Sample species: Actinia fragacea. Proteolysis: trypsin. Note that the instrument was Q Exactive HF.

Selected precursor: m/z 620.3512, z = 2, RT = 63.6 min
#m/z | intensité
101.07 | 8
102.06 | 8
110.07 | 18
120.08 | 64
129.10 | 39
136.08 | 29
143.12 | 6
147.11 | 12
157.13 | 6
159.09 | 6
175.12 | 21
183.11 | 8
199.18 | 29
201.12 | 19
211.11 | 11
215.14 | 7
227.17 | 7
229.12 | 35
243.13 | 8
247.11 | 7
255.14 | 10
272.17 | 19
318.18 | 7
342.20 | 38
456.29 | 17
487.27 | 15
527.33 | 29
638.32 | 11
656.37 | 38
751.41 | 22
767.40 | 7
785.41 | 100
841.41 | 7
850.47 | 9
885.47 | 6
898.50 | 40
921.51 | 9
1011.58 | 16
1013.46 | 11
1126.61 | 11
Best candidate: LDLIEEAIAPR [99%]
Error: +0.6 ppm
Share of listed intensity explained: 61%
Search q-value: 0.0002
Peaks accounted for: y7 = 785.41 | y8 = 898.50 | y6 = 656.37 | b3 = 342.20 | b2 = 229.12 | y5 = 527.33 | LI-CO internal = 199.18 | y1 = 175.12 | a2 = 201.12 | y2 = 272.17 | y4 = 456.29 | y9 = 1011.58 | y10 = 1126.61 | b2-H2O = 211.11 | y2-NH3 = 255.14 | imm. E = 102.06 | IE internal = 243.13 | y7-H2O = 767.40 | LI internal = 227.17 | IE-CO internal = 215.14